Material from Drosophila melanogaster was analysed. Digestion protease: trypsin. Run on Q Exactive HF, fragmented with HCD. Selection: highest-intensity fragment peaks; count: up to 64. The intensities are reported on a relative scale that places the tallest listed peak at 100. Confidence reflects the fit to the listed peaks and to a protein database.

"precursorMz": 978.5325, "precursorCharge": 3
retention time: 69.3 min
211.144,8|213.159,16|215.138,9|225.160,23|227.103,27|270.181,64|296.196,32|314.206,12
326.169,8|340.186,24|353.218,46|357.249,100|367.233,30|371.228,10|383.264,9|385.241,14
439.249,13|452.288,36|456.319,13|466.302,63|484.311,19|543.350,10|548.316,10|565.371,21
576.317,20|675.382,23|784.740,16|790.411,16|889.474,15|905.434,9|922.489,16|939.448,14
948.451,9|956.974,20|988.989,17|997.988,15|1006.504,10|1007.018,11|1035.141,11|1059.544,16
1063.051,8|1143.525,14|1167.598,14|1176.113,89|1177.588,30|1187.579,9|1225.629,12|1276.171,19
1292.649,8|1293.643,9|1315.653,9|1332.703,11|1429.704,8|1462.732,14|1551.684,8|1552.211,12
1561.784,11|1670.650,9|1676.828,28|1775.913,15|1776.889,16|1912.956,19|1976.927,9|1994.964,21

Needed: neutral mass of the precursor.
2932.576 Da, obtained as 3 × (m/z − 1.00728).

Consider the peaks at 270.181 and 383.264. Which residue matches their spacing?
The peaks are 113.083 apart, matching leucine or isoleucine (L/I) with residue mass 113.084.

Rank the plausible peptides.
VAVLTVPEIVHVDVFQQHSYESVPLK
Confidence in the match: 0.99
Runners-up: nothing close

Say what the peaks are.
211.144 int PL, 213.159 int VL, 215.138 int LT, 227.103 int PE, 270.181 b3, 296.196 int VLT-H2O, 314.206 int VLT, 326.169 int VPE, 340.186 int PEI, 357.249 y3, 383.264 b4, 385.241 int AVLT, 456.319 y4, 466.302 b5-H2O, 484.311 b5, 543.350 y5, 565.371 b6-H2O, 576.317 int PEIVH, 675.382 int PEIVHV, 922.489 y8, 948.451 y16-NH3^2, 956.974 y16^2, 997.988 y17-NH3^2, 1006.504 y17^2, 1059.544 y9, 1063.051 y18^2, 1167.598 y20-NH3^2, 1176.113 y20^2, 1225.629 y21^2, 1276.171 y22^2, 1315.653 y11, 1332.703 y23^2, 1462.732 y12, 1561.784 y13, 1676.828 y14, 1775.913 y15, 1912.956 y16, 1994.964 y17-NH3